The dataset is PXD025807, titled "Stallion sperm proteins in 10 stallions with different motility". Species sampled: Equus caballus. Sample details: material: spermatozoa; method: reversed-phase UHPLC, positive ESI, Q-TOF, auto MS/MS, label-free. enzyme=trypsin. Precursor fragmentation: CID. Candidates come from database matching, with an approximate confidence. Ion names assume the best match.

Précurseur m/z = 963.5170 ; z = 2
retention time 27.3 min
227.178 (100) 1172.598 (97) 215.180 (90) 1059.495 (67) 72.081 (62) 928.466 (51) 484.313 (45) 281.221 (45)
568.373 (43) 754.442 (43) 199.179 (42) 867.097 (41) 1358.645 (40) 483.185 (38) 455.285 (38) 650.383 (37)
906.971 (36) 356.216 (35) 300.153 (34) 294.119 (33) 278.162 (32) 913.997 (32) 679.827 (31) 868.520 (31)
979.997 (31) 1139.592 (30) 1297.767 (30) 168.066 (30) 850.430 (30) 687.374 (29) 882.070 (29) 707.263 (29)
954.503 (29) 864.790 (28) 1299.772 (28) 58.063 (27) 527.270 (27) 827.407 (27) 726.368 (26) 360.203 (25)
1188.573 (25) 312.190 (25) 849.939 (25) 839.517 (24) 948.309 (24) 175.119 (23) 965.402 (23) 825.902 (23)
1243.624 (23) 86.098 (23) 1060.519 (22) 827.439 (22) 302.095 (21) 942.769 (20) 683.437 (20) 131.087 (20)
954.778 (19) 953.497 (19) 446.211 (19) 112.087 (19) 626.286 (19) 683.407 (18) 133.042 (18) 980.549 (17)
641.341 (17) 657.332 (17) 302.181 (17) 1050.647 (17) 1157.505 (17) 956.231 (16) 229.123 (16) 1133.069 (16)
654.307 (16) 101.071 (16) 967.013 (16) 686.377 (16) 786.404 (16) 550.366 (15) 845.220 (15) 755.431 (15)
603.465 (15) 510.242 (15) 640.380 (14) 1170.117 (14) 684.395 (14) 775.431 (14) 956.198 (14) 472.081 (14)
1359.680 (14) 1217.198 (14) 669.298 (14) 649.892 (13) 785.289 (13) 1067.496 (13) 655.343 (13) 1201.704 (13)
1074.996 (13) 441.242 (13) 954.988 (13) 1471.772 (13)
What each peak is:
imm V	72.081
imm L/I	86.098
imm Q	101.071
imm R-NH3	112.087
y1	175.119
a2	199.179
b2	227.178
b3	356.216
b4	455.285
y4-NH3	510.242
y4	527.270
b5-H2O	550.366
b5	568.373
y12^2	679.827
b6	683.407
y6	726.368
b7	754.442
y7	827.407
y15^2	850.430
y16^2	906.971
y8	928.466
prec-H2O^2	954.503
prec-NH3^2	954.988
b9-H2O	980.549
y9	1059.495
y10	1172.598
y11	1243.624
y12	1358.645
Proposed peptide: IIEVIDAIMTTAQSHQR
Certainty: 99%
Matched intensity: 38% | Protein match: ATP-dependent 6-phosphofructokinase (PFKP, A0A5F5PZA2) | Protein positions: 255-271 | Residues the ladder does not order: A12-Q13, S14-Q16